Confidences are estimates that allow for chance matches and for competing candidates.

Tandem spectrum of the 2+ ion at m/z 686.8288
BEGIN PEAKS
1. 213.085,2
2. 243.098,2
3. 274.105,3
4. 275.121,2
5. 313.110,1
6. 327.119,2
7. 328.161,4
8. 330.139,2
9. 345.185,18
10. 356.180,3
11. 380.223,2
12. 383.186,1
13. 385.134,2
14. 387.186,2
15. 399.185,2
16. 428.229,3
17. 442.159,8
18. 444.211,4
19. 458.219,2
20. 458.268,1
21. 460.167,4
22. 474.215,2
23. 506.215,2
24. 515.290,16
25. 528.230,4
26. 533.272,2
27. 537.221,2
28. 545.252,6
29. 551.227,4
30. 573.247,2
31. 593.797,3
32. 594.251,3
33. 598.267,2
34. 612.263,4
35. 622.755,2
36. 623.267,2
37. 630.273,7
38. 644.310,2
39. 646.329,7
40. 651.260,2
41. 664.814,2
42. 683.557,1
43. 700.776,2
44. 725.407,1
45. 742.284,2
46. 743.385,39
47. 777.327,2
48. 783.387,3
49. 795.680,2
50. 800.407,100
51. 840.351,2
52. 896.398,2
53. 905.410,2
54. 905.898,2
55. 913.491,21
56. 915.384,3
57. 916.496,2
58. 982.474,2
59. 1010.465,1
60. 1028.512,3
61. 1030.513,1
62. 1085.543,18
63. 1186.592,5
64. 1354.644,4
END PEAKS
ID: GETGDIGPMGLP[Oxidation]GR
Certainty: 99%
Mods: oxidation on P12; Precursor mass error: -1.6 ppm; Share of listed intensity explained: 76%; Protein match: Collagen alpha-3(VI) chain (Col6a3, E9PWQ3); Protein positions: 2168-2181; Order not fixed by the main ion series: G1-E2, P12-R14
Marked peaks:
- y3-NH3, 328.161
- y3, 345.185
- internal TGDI, 387.186
- b5-H2O, 442.159
- y4, 458.268
- b5, 460.167
- y5, 515.290
- a6, 545.252
- b6, 573.247
- y12++, 593.797
- b7-H2O, 612.263
- b7, 630.273
- y6, 646.329
- y7, 743.385
- y8-NH3, 783.387
- y8, 800.407
- b9-H2O, 840.351
- y9, 913.491
- b10, 915.384
- b11-H2O, 1010.465
- y10, 1028.512
- y11, 1085.543
- y12, 1186.592

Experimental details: organism=Mus musculus. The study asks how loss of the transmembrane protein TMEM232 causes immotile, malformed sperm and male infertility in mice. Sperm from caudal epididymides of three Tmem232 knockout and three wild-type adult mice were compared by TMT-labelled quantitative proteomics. The sample: material: sperm from caudal epididymis; time: 8 weeks old; multiplexed genotypes: Tmem232 knockout and wild type. Digestion protease: trypsin. These spectra were measured on timsTOF Pro. Fragment m/z values are singly charged equivalents where a charge could be assigned, and as recorded otherwise.